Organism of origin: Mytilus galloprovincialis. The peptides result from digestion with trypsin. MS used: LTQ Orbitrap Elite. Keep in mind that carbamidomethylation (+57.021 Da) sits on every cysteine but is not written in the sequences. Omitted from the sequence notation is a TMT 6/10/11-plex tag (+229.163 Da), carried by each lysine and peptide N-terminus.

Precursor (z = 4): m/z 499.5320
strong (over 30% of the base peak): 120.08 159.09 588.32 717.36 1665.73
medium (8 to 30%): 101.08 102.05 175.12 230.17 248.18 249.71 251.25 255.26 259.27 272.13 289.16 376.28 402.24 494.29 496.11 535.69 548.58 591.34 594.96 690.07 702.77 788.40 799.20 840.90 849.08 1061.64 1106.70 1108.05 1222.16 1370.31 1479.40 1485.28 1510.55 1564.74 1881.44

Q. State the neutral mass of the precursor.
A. 1994.099 Da, i.e. (m/z − 1.00728) × 4.

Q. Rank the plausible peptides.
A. KAETTAFAEWINR (very strong)

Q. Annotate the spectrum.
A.
102.05  immonium E
120.08  immonium F
159.09  immonium W
175.12  y1
230.17  intact tag
272.13  y2-NH3
289.16  y2
402.24  y3
588.32  y4
717.36  y5
788.40  y6